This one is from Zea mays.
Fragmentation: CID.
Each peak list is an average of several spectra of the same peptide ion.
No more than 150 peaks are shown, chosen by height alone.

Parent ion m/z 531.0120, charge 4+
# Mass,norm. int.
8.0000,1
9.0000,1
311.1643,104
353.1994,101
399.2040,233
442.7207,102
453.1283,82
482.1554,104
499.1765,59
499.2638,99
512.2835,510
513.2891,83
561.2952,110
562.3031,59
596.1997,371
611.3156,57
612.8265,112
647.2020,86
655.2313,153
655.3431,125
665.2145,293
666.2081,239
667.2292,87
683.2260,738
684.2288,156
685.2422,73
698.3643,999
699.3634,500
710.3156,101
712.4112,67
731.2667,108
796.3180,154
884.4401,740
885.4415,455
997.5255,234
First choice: GHDDGNSLTNLLWWLHSR (prob. 99%)
Mods: none | Chemical formula: C94H137N29O28 | Order taken from the database: G1-G5, N10-L11, H16-R18
Fragment matches: 399.2040 (y3); 442.7207 (y6^2+); 482.1554 (b5); 499.2638 (y7^2+); 512.2835 (y4); 513.2891 (y4 iso1); 596.1997 (b6); 612.8265 (y9^2+); 655.2313 (a7); 665.2145 (b7-H2O); 666.2081 (b7-NH3); 683.2260 (b7); 684.2288 (b7 iso1); 685.2422 (b7 iso2); 698.3643 (y5); 699.3634 (y5 iso1); 796.3180 (b8); 884.4401 (y6); 885.4415 (y6 iso1); 997.5255 (y7)